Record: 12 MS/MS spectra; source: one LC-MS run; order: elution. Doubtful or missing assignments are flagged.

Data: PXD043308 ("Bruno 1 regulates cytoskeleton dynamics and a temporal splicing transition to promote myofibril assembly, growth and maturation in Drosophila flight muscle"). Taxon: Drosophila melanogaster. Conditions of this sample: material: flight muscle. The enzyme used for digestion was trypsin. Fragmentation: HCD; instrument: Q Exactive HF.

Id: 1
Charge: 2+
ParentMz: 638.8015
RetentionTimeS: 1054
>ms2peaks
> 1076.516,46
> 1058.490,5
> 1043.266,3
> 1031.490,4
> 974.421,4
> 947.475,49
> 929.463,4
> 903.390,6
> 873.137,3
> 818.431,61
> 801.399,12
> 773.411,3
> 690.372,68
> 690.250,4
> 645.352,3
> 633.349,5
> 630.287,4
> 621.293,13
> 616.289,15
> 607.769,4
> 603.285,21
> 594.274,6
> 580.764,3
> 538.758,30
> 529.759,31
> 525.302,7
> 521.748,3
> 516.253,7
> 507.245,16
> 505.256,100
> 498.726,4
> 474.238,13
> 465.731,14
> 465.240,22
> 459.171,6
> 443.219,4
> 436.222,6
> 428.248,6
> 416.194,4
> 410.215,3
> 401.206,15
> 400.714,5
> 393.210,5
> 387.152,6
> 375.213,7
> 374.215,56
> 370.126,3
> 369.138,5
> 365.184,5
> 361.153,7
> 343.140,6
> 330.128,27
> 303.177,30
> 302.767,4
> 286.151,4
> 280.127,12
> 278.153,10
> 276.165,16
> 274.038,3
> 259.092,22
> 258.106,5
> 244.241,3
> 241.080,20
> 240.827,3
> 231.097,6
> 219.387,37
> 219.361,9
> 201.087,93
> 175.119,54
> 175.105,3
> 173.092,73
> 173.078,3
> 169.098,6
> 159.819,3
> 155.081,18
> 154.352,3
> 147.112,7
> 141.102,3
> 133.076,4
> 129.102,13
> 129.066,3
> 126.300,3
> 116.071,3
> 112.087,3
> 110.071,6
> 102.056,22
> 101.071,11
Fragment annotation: 101.071 (imm(Q)) | 102.056 (imm(E)) | 112.087 (imm(R-NH3)) | 173.092 (a2) | 175.119 (y1) | 201.087 (b2) | 231.097 (internal-EE-CO) | 241.080 (internal-EE-H2O) | 258.106 (internal-EQ) | 259.092 (internal-EE) | 286.151 (y2-NH3) | 303.177 (y2) | 330.128 (b3) | 369.138 (internal-EEQ-H2O) | 374.215 (y3) | 387.152 (internal-EEQ) | 401.206 (y6-NH3++) | 459.171 (b4) | 465.240 (y7-H2O++) | 465.731 (y7-NH3++) | 474.238 (y7++) | 505.256 (y4) | 529.759 (y8-H2O++) | 538.758 (y8++) | 594.274 (y9-H2O++) | 603.285 (y9++) | 630.287 (precursor-NH3++) | 690.372 (y5) | 801.399 (y6-NH3) | 818.431 (y6) | 903.390 (b7) | 929.463 (y7-H2O) | 947.475 (y7) | 974.421 (b8) | 1076.516 (y8)
Possible identities:
#1 AEEEQK[+57.0215]MAQR [medium]
Observed mass: 1275.588 Da

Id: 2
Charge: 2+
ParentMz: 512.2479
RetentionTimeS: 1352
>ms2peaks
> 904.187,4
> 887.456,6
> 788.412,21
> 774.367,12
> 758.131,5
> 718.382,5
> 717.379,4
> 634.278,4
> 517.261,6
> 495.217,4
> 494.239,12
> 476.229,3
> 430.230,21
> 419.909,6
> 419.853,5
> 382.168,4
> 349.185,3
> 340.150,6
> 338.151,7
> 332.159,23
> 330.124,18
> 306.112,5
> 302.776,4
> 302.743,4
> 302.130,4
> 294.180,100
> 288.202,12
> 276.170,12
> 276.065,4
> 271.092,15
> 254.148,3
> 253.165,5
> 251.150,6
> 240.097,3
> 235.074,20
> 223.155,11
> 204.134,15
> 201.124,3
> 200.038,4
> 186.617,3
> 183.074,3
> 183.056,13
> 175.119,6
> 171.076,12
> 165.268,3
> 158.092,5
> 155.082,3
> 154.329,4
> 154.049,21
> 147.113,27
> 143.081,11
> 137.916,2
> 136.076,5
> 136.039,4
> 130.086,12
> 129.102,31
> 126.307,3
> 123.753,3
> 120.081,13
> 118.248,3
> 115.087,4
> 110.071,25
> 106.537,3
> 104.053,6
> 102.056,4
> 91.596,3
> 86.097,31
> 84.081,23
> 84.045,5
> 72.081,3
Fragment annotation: 84.045 (imm(E-H2O)) | 84.081 (imm(K-NH3)) | 86.097 (imm(L/I)) | 102.056 (imm(E)) | 104.053 (imm(M)) | 129.102 (y1-H2O) | 130.086 (y1-NH3) | 147.113 (y1) | 171.076 (b2-CH4SO) | 204.134 (y2) | 235.074 (b2) | 306.112 (b3) | 430.230 (y4) | 517.261 (y5) | 717.379 (y7) | 718.382 (y7 isotope) | 788.412 (y8)
Possible identities:
#1 SM[+15.9949]ASISPEGK at M+1 [high]
Modified residues: oxidation on M2
Chemical formula: C41H71N11O17S
Matched intensity: 35%
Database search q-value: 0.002
Observed mass: 1022.481 Da (M+1 peak)

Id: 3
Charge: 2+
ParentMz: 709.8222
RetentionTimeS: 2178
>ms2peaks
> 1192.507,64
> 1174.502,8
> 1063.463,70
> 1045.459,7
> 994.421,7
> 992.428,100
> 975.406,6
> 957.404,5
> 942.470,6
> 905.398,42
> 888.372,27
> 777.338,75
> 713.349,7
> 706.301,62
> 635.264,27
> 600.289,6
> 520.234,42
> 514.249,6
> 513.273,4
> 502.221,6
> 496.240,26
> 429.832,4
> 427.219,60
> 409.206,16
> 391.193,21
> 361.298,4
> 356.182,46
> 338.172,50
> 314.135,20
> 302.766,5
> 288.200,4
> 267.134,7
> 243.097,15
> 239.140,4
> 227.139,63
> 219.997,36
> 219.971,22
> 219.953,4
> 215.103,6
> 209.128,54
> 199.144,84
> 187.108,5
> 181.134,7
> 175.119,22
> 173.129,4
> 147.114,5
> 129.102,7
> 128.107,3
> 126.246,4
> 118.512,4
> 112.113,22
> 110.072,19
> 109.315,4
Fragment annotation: 112.113 (a1) | 175.119 (y1) | 199.144 (a2) | 209.128 (b2-H2O) | 227.139 (b2) | 338.172 (b3-H2O) | 356.182 (b3) | 391.193 (y3) | 409.206 (b4-H2O) | 427.219 (b4) | 496.240 (b5-H2O) | 502.221 (y4-H2O) | 514.249 (b5) | 520.234 (y4) | 635.264 (y5) | 706.301 (y6) | 713.349 (b7) | 777.338 (y7) | 888.372 (y8-NH3) | 905.398 (y8) | 975.406 (y9-NH3) | 992.428 (y9) | 1045.459 (y10-H2O) | 1063.463 (y10) | 1174.502 (y11-H2O) | 1192.507 (y11)
Possible identities:
#1 [+26.0157]-LSEASQAADESER [fairly high]
Modified residues: an acetaldehyde adduct on the N-terminus
Error: -1.6 ppm
Matched intensity: 82%
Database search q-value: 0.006
Observed mass: 1417.630 Da

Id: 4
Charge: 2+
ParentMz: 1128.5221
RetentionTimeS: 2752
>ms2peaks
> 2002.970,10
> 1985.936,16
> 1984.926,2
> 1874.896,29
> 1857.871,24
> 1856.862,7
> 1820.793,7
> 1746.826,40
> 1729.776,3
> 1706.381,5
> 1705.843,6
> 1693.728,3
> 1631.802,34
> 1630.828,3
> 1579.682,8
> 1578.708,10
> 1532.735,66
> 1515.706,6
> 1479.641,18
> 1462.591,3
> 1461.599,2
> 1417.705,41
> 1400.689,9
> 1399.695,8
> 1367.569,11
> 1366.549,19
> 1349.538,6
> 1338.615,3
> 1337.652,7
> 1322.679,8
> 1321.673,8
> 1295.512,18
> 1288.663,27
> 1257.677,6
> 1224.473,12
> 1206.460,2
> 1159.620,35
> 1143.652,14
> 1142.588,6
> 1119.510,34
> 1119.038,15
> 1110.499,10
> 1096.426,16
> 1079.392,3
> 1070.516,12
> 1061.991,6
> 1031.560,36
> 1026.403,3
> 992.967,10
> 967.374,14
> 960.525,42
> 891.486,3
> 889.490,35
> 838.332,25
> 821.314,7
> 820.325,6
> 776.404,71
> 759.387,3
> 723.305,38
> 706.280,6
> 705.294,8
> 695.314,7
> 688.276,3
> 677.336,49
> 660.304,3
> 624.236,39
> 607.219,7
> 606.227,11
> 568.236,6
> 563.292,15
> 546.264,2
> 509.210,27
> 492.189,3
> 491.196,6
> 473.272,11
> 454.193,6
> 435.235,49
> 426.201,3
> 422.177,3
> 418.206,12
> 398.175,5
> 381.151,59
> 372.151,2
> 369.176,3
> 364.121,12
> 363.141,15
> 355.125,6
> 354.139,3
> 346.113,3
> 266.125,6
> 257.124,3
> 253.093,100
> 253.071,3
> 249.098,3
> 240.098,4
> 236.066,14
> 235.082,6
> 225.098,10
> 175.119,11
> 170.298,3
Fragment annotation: 175.119 (y1) | 225.098 (a2) | 235.082 (b2-H2O) | 253.093 (b2) | 257.124 (internal-QQ) | 266.125 (internal-HQ) | 363.141 (b3-H2O) | 364.121 (b3-NH3) | 372.151 (internal-QQD) | 381.151 (b3) | 418.206 (y3-NH3) | 435.235 (y3) | 491.196 (b4-H2O) | 509.210 (b4) | 546.264 (y4-NH3) | 563.292 (y4) | 606.227 (b5-H2O) | 624.236 (b5) | 660.304 (y5-NH3) | 677.336 (y5) | 695.314 (a6) | 705.294 (b6-H2O) | 706.280 (b6-NH3) | 723.305 (b6) | 776.404 (y6) | 820.325 (b7-H2O) | 838.332 (b7) | 889.490 (y7) | 960.525 (y8) | 967.374 (b8) | 992.967 (y17-H2O++) | 1031.560 (y9) | 1061.991 (y18-NH3++) | 1079.392 (b9-NH3) | 1096.426 (b9) | 1119.510 (precursor-NH3++) | 1142.588 (y10-NH3) | 1159.620 (y10) | 1206.460 (b10-H2O) | 1224.473 (b10) | 1288.663 (y11) | 1295.512 (b11) | 1366.549 (b12) | 1399.695 (y12-H2O) | 1400.689 (y12-NH3) | 1417.705 (y12) | 1479.641 (b13) | 1515.706 (y13-NH3) | 1532.735 (y13) | 1578.708 (b14) | 1631.802 (y14) | 1746.826 (y15) | 1820.793 (b16) | 1856.862 (y16-H2O) | 1857.871 (y16-NH3) | 1874.896 (y16) | 1984.926 (y17-H2O) | 1985.936 (y17-H2O isotope)
Possible identities:
#1 DHQQDVDEEQAAIVNQPYR at M+1 [high]
Modified residues: none
Chemical formula: C94H143N29O36
Matched intensity: 83%
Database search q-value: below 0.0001
Observed mass: 2255.030 Da (M+1 peak)

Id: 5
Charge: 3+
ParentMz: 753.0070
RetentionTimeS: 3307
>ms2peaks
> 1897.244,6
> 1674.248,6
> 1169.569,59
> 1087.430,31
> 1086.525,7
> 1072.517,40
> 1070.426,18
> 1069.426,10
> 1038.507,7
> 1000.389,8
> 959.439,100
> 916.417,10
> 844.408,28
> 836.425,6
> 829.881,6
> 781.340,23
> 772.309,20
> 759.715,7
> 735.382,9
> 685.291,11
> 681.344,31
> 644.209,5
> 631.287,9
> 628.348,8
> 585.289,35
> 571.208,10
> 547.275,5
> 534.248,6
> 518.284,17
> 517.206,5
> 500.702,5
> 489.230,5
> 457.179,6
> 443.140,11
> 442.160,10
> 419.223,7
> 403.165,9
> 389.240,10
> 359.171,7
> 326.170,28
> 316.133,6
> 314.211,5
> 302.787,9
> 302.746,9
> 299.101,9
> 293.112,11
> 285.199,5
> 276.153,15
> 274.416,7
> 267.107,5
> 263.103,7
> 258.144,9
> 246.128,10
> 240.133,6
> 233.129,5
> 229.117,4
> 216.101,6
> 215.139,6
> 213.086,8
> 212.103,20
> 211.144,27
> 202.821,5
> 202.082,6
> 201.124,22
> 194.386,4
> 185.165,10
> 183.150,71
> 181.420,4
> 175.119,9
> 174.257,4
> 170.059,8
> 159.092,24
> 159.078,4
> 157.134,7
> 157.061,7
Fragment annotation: 159.092 (imm(W)) | 183.150 (internal-PI-CO) | 201.124 (internal-ID-CO) | 202.082 (internal-GGS) | 211.144 (internal-PI) | 213.086 (internal-PD) | 229.117 (internal-ID) | 258.144 (y2-H2O) | 276.153 (y2) | 293.112 (internal-YE) | 316.133 (b2) | 326.170 (internal-PID) | 389.240 (y3) | 442.160 (internal-DYY) | 443.140 (internal-PDDD) | 489.230 (internal-PIDY) | 500.702 (b9++) | 518.284 (y4) | 585.289 (y9++) | 681.344 (y5) | 781.340 (internal-PIDYYE) | 844.408 (y6) | 959.439 (y7) | 1000.389 (b9) | 1069.426 (b10-H2O) | 1070.426 (b10-H2O isotope) | 1072.517 (y8) | 1087.430 (b10) | 1169.569 (y9)
Possible identities:
#1 WEKPDDDGGSPIDYYEIEK at M+1 [high]
Modified residues: none
Chemical formula: C101H142N22O37
Matched intensity: 66%
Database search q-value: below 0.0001
Observed mass: 2255.999 Da (M+1 peak)

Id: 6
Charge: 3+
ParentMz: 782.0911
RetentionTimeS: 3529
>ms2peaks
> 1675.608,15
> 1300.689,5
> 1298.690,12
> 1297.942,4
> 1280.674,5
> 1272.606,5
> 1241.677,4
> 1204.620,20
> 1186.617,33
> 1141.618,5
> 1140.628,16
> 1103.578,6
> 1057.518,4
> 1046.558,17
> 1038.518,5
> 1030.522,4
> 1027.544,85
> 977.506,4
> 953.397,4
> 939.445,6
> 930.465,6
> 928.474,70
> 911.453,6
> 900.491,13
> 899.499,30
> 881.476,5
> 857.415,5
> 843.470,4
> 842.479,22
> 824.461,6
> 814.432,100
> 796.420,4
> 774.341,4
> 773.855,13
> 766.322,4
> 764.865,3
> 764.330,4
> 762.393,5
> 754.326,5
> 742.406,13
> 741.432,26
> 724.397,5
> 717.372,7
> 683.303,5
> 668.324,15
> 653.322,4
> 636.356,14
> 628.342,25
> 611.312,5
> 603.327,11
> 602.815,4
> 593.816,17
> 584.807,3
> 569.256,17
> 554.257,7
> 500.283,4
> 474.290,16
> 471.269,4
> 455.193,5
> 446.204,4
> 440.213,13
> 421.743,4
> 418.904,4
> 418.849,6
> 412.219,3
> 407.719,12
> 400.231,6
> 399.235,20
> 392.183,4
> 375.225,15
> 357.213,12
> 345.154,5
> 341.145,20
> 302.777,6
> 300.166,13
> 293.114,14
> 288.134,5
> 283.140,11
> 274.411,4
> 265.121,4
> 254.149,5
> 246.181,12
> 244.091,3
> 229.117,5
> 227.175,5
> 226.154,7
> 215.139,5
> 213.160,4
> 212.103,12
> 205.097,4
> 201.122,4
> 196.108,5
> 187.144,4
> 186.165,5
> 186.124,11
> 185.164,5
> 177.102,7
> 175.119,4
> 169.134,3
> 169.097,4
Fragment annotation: 177.102 (internal-GF-CO) | 185.164 (internal-IV-CO) | 187.144 (internal-LT-CO) | 201.122 (internal-VT) | 205.097 (internal-GF) | 212.103 (internal-NP) | 213.160 (internal-IV) | 215.139 (internal-LT) | 229.117 (internal-EV) | 244.091 (internal-NE) | 246.181 (y2) | 283.140 (b2-NH3) | 300.166 (b2) | 341.145 (internal-PNE) | 357.213 (y3-H2O) | 375.225 (y3) | 399.235 (b3) | 407.719 (y7++) | 421.743 (b7++) | 440.213 (internal-PNEV) | 474.290 (y4) | 500.283 (b4) | 569.256 (internal-PNEVE) | 593.816 (b11-H2O++) | 602.815 (b11++) | 603.327 (y5) | 611.312 (b5-NH3) | 628.342 (b5) | 668.324 (internal-PNEVEV) | 717.372 (y6) | 724.397 (b6-NH3) | 741.432 (b6) | 796.420 (y7-H2O) | 814.432 (y7) | 824.461 (b7-H2O) | 842.479 (b7) | 881.476 (b8-H2O) | 899.499 (b8) | 911.453 (y8-NH3) | 928.474 (y8) | 1027.544 (y9) | 1046.558 (b9) | 1103.578 (b10) | 1140.628 (y10) | 1186.617 (b11-H2O) | 1204.620 (b11) | 1241.677 (y11) | 1280.674 (y12-H2O) | 1298.690 (y12) | 1300.689 (b12-NH3)
Possible identities:
#1 NK[+57.0215]VTQLTGFGTIVNPNEVEVK [low]
#2 [+57.0215]-NKVTQLTGFGTIVNPNEVEVK [very low]
Observed mass: 2343.251 Da

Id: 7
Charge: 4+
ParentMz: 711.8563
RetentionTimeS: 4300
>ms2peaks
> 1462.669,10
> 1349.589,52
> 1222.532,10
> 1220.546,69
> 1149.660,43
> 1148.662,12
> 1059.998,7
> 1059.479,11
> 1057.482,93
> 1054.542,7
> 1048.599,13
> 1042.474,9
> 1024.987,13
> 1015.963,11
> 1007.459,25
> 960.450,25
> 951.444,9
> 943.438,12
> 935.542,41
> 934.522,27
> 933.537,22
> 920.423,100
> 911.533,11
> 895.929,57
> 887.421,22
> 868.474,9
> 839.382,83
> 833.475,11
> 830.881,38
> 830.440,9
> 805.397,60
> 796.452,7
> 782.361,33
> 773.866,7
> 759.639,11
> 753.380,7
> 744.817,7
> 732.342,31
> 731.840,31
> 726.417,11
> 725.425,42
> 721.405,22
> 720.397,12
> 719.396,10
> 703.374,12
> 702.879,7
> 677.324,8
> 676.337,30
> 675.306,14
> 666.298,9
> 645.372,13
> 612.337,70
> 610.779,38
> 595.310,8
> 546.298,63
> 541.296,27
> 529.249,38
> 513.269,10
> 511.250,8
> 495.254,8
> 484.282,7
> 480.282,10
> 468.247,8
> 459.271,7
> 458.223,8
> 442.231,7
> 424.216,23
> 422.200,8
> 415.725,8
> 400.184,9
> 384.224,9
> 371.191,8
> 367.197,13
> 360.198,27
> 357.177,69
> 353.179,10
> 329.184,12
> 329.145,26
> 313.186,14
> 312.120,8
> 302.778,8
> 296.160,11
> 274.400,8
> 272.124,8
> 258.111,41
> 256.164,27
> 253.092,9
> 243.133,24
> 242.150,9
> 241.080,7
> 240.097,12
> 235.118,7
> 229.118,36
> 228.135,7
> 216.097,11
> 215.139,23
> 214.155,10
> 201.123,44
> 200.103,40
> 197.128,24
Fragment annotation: 197.128 (internal-TL-H2O) | 200.103 (internal-AQ) | 201.123 (a2) | 214.155 (internal-QI-CO) | 215.139 (internal-TL) | 216.097 (internal-NT) | 228.135 (internal-LN) | 229.118 (b2) | 242.150 (internal-QI) | 243.133 (internal-EL) | 253.092 (internal-HD) | 256.164 (internal-IAA) | 313.186 (internal-QIA) | 329.145 (internal-AQE) | 329.184 (a3) | 353.179 (internal-EQI-H2O) | 357.177 (b3) | 360.198 (y3) | 371.191 (internal-EQI) | 384.224 (internal-QIAA) | 442.231 (internal-EQIA) | 458.223 (internal-ELNT) | 459.271 (y4) | 529.249 (y9++) | 541.296 (b5) | 546.298 (y5) | 595.310 (b6-NH3) | 610.779 (y10++) | 612.337 (b6) | 645.372 (y6) | 666.298 (y11-H2O++) | 675.306 (y11++) | 725.425 (b7) | 731.840 (y12++) | 732.342 (y12++ isotope) | 782.361 (y13++) | 796.452 (b8) | 805.397 (y7) | 830.881 (y14-NH3++) | 839.382 (y14++) | 887.421 (y15-NH3++) | 895.929 (y15++) | 920.423 (y8) | 951.444 (y16-H2O++) | 960.450 (y16++) | 1015.963 (y17-NH3++) | 1057.482 (y9) | 1059.998 (y18++) | 1220.546 (y10) | 1349.589 (y11) | 1462.669 (y12)
Possible identities:
#1 VEQIAAIAQELNTLEYHDC[+57.0215]VSVNAR at M+1 [high]
Modified residues: carbamidomethylation on C19
Chemical formula: C121H195N35O42S
Matched intensity: 70%
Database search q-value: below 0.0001
Observed mass: 2843.396 Da (M+1 peak)

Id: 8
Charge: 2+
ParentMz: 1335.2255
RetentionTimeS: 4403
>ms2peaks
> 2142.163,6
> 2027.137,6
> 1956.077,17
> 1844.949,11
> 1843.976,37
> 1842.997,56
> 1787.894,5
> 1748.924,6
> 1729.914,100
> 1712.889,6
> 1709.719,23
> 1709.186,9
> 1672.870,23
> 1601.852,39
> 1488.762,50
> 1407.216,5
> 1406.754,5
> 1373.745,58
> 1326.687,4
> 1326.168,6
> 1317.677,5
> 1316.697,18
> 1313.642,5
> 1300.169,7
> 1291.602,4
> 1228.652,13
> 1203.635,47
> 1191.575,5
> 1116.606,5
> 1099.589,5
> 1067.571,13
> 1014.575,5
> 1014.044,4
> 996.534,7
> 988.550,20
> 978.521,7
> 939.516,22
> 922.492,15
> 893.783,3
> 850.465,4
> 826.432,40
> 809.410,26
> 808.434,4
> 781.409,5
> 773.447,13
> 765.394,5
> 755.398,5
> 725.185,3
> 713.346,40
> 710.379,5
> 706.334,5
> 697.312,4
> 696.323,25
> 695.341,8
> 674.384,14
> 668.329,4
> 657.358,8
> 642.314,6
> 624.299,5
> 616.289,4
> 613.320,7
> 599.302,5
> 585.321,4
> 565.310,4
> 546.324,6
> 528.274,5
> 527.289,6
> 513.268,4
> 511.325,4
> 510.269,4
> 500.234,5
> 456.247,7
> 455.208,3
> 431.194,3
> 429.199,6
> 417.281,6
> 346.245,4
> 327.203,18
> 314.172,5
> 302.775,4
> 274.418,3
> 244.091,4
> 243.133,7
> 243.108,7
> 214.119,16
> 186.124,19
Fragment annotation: 186.124 (a2) | 214.119 (b2) | 243.133 (internal-LE) | 314.172 (internal-LEA) | 327.203 (b3) | 346.245 (y3) | 417.281 (y4) | 429.199 (internal-LEAD) | 456.247 (b4) | 527.289 (b5) | 546.324 (y5) | 624.299 (b6-H2O) | 642.314 (b6) | 657.358 (y6-NH3) | 674.384 (y6) | 695.341 (b7-H2O) | 696.323 (b7-NH3) | 713.346 (b7) | 773.447 (y7) | 808.434 (b8-H2O) | 809.410 (b8-NH3) | 826.432 (b8) | 922.492 (b9-NH3) | 939.516 (b9) | 978.521 (b10-H2O) | 988.550 (y9) | 996.534 (b10) | 1014.044 (y20++) | 1067.571 (b11) | 1099.589 (y10-NH3) | 1116.606 (y10) | 1203.635 (y11) | 1316.697 (y12) | 1373.745 (y13) | 1488.762 (y14) | 1601.852 (y15) | 1672.870 (y16) | 1712.889 (y17-NH3) | 1729.914 (y17) | 1842.997 (y18) | 1956.077 (y19) | 2027.137 (y20) | 2142.163 (y21)
Possible identities:
#1 NVLEADALLGAIDGISQSQVQEAAKK at M+1 [fairly high]
Modified residues: none
Chemical formula: C114H194N32O41
Matched intensity: 75%
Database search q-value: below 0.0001
Observed mass: 2668.436 Da (M+1 peak)

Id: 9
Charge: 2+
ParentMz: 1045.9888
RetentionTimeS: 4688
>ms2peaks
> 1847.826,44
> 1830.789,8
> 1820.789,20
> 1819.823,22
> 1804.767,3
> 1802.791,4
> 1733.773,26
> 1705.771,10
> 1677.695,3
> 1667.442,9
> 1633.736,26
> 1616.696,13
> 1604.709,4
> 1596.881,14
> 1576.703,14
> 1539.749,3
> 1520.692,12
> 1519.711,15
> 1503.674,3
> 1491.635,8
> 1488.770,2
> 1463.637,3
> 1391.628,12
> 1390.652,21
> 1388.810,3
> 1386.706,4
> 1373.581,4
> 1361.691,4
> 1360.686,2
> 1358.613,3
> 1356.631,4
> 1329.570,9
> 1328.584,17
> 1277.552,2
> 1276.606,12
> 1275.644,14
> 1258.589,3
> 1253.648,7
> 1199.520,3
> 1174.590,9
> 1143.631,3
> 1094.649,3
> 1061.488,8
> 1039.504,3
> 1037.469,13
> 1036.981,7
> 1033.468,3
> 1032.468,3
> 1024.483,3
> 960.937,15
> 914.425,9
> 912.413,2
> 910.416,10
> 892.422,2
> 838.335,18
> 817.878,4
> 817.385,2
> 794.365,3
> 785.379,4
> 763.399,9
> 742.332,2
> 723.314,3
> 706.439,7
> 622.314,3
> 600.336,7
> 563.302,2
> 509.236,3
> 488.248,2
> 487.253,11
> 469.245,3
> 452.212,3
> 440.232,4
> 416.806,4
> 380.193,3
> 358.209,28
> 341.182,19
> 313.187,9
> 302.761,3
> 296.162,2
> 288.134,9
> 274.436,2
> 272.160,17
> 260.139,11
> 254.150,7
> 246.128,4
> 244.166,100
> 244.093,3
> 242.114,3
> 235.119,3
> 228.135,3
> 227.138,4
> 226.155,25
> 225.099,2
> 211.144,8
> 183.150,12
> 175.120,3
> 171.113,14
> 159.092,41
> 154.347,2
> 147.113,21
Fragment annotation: 147.113 (y1) | 159.092 (imm(W)) | 171.113 (b2) | 226.155 (y2-H2O) | 227.138 (y2-NH3) | 244.093 (internal-NE) | 244.166 (y2) | 254.150 (b3-H2O) | 260.139 (internal-TW-CO) | 272.160 (b3) | 288.134 (internal-TW) | 341.182 (y3-NH3) | 358.209 (y3) | 440.232 (b4-H2O) | 469.245 (y4-H2O) | 487.253 (y4) | 600.336 (y5) | 763.399 (y6) | 817.385 (y13++) | 910.416 (y14++) | 914.425 (y7) | 960.937 (y15++) | 1036.981 (precursor-H2O++) | 1037.469 (precursor-NH3++) | 1061.488 (y8) | 1174.590 (y9) | 1258.589 (y10-NH3) | 1275.644 (y10) | 1328.584 (b11) | 1390.652 (y11) | 1491.635 (b12) | 1519.711 (y12) | 1604.709 (b13) | 1616.696 (y13-NH3) | 1633.736 (y13) | 1705.771 (a14) | 1733.773 (b14) | 1802.791 (y14-NH3) | 1819.823 (y14) | 1830.789 (b15-NH3) | 1847.826 (b15)
Possible identities:
#1 GITWNEDTLFEYLENPK plus a sodium ion in place of a proton (+21.982 Da), site not determined [fairly high]
Observed mass: 2089.963 Da

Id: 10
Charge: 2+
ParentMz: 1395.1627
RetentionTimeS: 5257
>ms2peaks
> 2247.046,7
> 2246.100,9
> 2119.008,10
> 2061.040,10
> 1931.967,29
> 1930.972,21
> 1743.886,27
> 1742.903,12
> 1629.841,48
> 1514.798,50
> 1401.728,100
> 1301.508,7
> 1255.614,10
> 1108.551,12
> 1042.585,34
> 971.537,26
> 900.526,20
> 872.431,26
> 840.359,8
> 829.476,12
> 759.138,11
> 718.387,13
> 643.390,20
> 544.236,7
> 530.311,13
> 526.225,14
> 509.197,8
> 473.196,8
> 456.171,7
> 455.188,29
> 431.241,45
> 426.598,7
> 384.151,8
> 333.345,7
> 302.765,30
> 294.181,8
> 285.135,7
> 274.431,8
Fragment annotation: 285.135 (internal-HF) | 294.181 (y2) | 384.151 (b4-H2O) | 431.241 (y3) | 455.188 (b5-H2O) | 456.171 (b5-NH3) | 473.196 (b5) | 526.225 (b6-H2O) | 530.311 (y4) | 544.236 (b6) | 643.390 (y5) | 829.476 (y6) | 900.526 (y7) | 971.537 (y8) | 1042.585 (y9) | 1401.728 (y12) | 1514.798 (y13) | 1629.841 (y14) | 1742.903 (y15) | 1930.972 (y17) | 1931.967 (y17 isotope) | 2246.100 (y20)
Possible identities:
#1 EASNAAGQ[+0.9840]EGMIDLPFDAAAWLVHFK [low]
#2 EASNAAGQEGMIDLPFDAAAWLVHFK at M+1 [very low]
Observed mass: 2788.311 Da

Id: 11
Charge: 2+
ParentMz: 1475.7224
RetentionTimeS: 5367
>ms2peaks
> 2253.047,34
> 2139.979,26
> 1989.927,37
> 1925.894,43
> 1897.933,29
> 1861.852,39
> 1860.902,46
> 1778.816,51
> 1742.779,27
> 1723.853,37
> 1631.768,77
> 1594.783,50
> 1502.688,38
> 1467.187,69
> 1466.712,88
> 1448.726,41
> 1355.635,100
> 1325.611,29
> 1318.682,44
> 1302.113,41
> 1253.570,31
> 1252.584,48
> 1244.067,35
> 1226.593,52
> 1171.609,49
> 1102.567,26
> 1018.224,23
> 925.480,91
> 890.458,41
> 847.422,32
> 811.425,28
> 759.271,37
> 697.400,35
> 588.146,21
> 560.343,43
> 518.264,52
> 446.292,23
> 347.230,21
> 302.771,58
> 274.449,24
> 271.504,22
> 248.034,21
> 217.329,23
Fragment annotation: 347.230 (y3) | 446.292 (y4) | 518.264 (b5) | 560.343 (y5) | 697.400 (y6) | 847.422 (b8) | 925.480 (y8) | 1171.609 (y10) | 1226.593 (b11) | 1244.067 (b21-NH3++) | 1252.584 (b21++) | 1302.113 (b22++) | 1318.682 (y11) | 1355.635 (b12) | 1466.712 (precursor-NH3++) | 1502.688 (b13) | 1594.783 (y13) | 1631.768 (b14) | 1723.853 (y14) | 1778.816 (b15) | 1860.902 (y15) | 1925.894 (b16) | 1989.927 (y16) | 2253.047 (b19)
Possible identities:
#1 FAIDALDTLEHEFEFFVNNHNVTVK at M+1 [high]
Modified residues: none
Chemical formula: C136H197N33O41
Matched intensity: 65%
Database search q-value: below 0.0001
Observed mass: 2949.430 Da (M+1 peak)

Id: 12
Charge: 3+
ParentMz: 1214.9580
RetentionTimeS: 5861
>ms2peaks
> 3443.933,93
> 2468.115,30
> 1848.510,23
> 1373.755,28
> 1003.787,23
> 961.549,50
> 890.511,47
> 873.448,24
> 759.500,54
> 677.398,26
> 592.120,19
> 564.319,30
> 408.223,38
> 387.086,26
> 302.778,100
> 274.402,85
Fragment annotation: 408.223 (y3) | 564.319 (y5) | 677.398 (y6) | 873.448 (b8) | 890.511 (y9) | 961.549 (y10) | 2468.115 (b23)
Possible identities:
#1 QYNTPVGIYSDESIAETLSAQAEVLAGGVLGVNFK at M+2 [low]
Observed mass: 3641.852 Da (M+2 peak)